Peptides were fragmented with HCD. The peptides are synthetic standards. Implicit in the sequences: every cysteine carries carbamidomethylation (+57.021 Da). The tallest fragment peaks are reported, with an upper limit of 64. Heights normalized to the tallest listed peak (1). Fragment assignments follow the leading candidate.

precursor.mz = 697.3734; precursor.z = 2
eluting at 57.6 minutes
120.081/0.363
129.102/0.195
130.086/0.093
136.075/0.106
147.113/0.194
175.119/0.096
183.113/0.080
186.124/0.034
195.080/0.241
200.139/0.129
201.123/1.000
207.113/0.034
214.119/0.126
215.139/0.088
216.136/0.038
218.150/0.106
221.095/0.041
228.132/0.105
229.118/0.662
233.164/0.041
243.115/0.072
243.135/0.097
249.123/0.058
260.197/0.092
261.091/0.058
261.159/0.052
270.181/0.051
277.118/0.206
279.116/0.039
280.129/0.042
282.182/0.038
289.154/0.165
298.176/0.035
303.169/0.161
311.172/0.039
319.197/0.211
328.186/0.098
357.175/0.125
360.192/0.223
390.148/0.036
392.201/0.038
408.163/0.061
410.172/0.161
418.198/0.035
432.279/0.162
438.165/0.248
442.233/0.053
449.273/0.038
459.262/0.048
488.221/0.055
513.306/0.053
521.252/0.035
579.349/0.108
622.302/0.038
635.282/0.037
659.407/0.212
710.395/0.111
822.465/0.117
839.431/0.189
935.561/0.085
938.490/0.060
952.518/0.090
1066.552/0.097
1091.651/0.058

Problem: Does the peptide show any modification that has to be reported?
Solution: No.

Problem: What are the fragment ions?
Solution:
- y1 +K, 147.113
- y2 +A, 218.150
- y3 +T, 319.197
- y4 +L, 432.279
- y5 +F, 579.349
- y6 +M, 710.395
- y7 +E, 839.431
- y8 +I, 952.518
- y9 +N, 1066.552
- b2 +DL, 229.118
- b3 +V, 328.186
- b4 +N, 442.233
- y1-H2O, 129.102
- y1-NH3, 130.086
- y2-H2O, 200.139
- a2, 201.123
- VN-CO internal, 186.124
- VN internal, 214.119
- LT internal, 215.139
- NI internal, 228.132
- FL-CO internal, 233.164
- IE internal, 243.135
- EM internal, 261.091
- FL internal, 261.159
- MF internal, 279.116
- NIE internal, 357.175
- MFL internal, 392.201
- F immonium, 120.081

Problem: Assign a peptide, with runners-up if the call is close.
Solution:
* DLVNIEMFLTAK (very high)

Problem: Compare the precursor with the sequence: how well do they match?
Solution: The computed m/z is 697.3734; the error is therefore 0.0 ppm.

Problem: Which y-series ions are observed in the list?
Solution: y1, y2, y3, y4, y5, y6, y7, y8 and y9.

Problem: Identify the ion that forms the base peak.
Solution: m/z 201.123 corresponds to a2, i.e. the first 2 residues (DL), charge 1+, minus CO.